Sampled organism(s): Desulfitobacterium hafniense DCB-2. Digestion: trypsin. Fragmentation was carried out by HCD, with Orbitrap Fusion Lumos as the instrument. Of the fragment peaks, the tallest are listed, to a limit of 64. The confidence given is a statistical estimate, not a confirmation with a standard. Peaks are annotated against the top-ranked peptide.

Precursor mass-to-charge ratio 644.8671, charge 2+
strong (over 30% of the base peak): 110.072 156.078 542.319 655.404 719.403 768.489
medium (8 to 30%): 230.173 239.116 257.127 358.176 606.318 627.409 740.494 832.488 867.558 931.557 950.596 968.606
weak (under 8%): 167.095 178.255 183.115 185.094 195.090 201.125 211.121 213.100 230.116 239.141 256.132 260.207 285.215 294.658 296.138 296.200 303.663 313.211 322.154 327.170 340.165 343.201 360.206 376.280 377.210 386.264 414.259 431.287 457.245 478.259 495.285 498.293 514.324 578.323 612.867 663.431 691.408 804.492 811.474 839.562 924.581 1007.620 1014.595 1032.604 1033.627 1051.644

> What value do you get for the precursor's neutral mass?
It is 1287.720 Da, since (m/z − 1.00728) × 2 gives that value.

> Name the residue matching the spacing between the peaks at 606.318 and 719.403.
The distance between the peaks is 113.085, which fits the residue mass of leucine or isoleucine (L/I), 113.084.

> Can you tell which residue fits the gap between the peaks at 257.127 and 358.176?
The residue matching the gap of 101.049 is threonine (T), residue mass 101.048.

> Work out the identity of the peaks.
Imm-H (110.07), y1 (156.08), internal VT-H2O (183.12), internal VT (201.13), internal TQ (230.12), cleaved tag (230.17), y2-H2O (239.12), y2 (257.13), y3-H2O (340.17), internal TQL (343.20), y3 (358.18), b1 (377.21), b2-CH4SO (414.26), y4 (457.25), b2 (478.26), b3-CH4SO (542.32), a3 (578.32), b3 (606.32), parent-CH4SO++ (612.87), b4-CH4SO (655.40), a4 (691.41), b4 (719.40), b5-CH4SO (768.49), a5 (804.49), y7 (811.47), b5 (832.49), b6-CH4SO (867.56), b6 (931.56), b7-CH4SO (968.61), b7-H2O (1014.60), b7 (1032.60)

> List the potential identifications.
{"[+229.1629]-M[+15.9949]TQLIVTTH": "very high"}

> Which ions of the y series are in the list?
y1, y2, y3, y4 and y7.